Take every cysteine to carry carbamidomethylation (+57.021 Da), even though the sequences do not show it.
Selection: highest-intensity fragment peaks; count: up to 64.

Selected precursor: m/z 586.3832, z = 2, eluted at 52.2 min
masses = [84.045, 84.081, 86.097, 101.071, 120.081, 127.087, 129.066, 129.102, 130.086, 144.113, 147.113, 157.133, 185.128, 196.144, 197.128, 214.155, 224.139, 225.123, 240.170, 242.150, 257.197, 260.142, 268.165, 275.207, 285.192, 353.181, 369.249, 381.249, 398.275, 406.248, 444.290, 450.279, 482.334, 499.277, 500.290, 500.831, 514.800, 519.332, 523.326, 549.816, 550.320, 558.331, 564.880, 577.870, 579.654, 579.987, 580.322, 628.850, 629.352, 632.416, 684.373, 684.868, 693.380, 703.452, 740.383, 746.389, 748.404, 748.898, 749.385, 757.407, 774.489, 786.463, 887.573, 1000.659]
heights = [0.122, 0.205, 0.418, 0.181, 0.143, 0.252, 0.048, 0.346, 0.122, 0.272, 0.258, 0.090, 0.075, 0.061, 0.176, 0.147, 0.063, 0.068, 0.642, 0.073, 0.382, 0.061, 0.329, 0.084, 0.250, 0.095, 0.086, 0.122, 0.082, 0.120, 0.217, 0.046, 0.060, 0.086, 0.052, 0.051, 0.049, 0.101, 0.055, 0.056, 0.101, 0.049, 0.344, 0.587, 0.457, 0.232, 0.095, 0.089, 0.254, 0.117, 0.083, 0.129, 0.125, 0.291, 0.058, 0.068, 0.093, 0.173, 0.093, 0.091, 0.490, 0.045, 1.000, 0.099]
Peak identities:
ion	m/z
y_1 +K	147.113
y_2 +K	275.207
y_3 +M	406.248
y_4 +I	519.332
y_5 +I	632.416
y_6 +A	703.452
y_7 +A	774.489
y_8 +L	887.573
y_8^2	444.290
y_9 +I	1000.659
y_9^2	500.831
b_2 +K[+43.0058]I	285.192
b_3 +L	398.275
y_1-18	129.102
y_1-17	130.086
b_2-17	268.165
b_3-17	381.249
b_5-17	523.326
a_1	144.113
a_2	257.197
precursor-17^2	577.870
int(LA-28)	157.133
int(LA)	185.128
int(MK)	260.142
int(ILAA)	369.249
imm. K-17	84.081
imm. L/I	86.097
Candidates, best first:
- K[+43.0058]ILAAIIMKK: 85%
- [+43.0058]-KILAAIIMKK: 5%
Same sequence; the site is what is uncertain.
Modifications: carbamylation on K1
Elemental formula: C54H102N14O12S
Intensity explained: 56%
Source protein: Double-stranded RNA-specific adenosine deaminase (ADAR, P55265)
Organism: Homo sapiens
Order not shown by the fragments: none

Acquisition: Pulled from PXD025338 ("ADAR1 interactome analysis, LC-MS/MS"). Derived from Homo sapiens. Experimental condition: strain: HEK-293T; material: cells. Protease used: trypsin. Measured on Q Exactive (HCD).